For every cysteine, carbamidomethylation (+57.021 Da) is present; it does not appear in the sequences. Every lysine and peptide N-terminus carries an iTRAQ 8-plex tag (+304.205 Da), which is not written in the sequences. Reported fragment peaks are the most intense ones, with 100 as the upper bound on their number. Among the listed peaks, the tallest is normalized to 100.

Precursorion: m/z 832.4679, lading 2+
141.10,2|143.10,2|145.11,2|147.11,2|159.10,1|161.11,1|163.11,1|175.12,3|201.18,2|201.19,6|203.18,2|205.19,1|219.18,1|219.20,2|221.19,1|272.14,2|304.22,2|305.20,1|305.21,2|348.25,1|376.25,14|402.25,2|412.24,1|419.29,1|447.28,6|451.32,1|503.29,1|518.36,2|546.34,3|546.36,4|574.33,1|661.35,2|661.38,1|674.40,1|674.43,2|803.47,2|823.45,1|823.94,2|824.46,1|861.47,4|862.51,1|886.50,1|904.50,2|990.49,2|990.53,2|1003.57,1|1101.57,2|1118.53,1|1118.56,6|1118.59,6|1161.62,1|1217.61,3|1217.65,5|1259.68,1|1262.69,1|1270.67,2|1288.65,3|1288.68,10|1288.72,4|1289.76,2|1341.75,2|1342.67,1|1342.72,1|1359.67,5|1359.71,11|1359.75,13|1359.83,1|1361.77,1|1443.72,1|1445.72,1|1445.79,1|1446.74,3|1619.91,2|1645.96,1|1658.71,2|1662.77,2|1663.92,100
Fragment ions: 175.12 -> y1 +R | 402.25 -> y3 +LN | 503.29 -> y4 +T | 574.33 -> y5 +A | 661.35 -> y6 +S | 861.47 -> y8 +TV | 990.53 -> y9 +E | 1118.59 -> y10 +Q | 1217.65 -> y11 +V | 1288.68 -> y12 +A | 376.25 -> b1 +A | 447.28 -> b2 +A | 546.36 -> b3 +V | 803.47 -> b5 +QE | 904.50 -> b6 +T | 1003.57 -> b7 +V | 1262.69 -> b10 +SAT | 272.14 -> y2-NH3 | 1101.57 -> y10-NH3 | 1270.67 -> y12-H2O | 886.50 -> b6-H2O | 419.29 -> a2 | 518.36 -> a3 | 823.45 -> precursor-H2O++ | 823.94 -> precursor-NH3++ | 1663.92 -> precursor | 305.21 -> intact tag
Best candidate: AAVQETVSATLNR (almost certain)
Chemical formula: C63[13C]7H122N21[15N]O24
Calculated mass: 1662.9208 Da
Matched intensity: 61%
Bond coverage: 11 of 12
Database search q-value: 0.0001
Residues the ladder does not order: L11-N12

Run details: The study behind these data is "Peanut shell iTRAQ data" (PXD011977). Species of origin: Arachis hypogaea. The sample: run type: fraction series; material: shell; extract: high-pH reversed-phase peptide fraction; itraq channels: mixed treatment conditions. The proteins had been digested by trypsin. The instrument was TripleTOF 5600.